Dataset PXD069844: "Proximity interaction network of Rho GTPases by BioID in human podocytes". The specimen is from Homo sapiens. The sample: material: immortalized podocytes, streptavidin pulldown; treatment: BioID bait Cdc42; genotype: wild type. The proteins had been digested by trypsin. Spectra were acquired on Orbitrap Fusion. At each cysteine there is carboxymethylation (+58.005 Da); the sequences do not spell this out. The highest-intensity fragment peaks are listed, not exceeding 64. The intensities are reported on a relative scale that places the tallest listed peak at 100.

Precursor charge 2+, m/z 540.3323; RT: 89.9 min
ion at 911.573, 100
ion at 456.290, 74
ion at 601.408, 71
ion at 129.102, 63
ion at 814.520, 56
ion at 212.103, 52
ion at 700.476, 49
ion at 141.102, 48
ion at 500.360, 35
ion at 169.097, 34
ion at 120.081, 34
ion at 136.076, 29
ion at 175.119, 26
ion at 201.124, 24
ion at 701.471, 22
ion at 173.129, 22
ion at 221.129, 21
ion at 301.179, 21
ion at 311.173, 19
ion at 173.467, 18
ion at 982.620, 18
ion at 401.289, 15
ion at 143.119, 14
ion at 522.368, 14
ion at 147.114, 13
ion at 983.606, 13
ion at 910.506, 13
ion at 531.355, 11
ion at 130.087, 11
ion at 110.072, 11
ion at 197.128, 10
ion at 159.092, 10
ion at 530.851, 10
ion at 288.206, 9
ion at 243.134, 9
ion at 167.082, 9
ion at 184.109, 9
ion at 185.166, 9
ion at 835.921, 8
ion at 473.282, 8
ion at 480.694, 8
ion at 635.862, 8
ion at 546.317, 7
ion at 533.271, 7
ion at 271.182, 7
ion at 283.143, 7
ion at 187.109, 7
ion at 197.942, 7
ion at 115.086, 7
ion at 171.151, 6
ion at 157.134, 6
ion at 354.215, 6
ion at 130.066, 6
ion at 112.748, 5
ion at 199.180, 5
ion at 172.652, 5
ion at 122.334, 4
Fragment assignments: y8 at 911.573; y8²⁺ at 456.290; y5 at 601.408; y7 at 814.520; PN internal at 212.103; y6 at 700.476; a2 at 141.102; y4 at 500.360; b2 at 169.097; y1 at 175.119; VT internal at 201.124; VT-CO internal at 173.129; PNV internal at 311.173; y3 at 401.289; y2 at 288.206; PN-CO internal at 184.109; y2-NH3 at 271.182; APN internal at 283.143
First choice: PAPNVTVLLR [0.99]
Chemical formula: C49H86N14O13; Mass error: +0.2 ppm; Share of listed intensity explained: 57%; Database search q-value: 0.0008; From protein: Ribosome-binding protein 1 (RRBP1, Q9P2E9); Residues: 88-97; Measured neutral mass: 1078.650 Da; Specificity: one end was not made by the enzyme; Order not fixed by the main ion series: P1-A2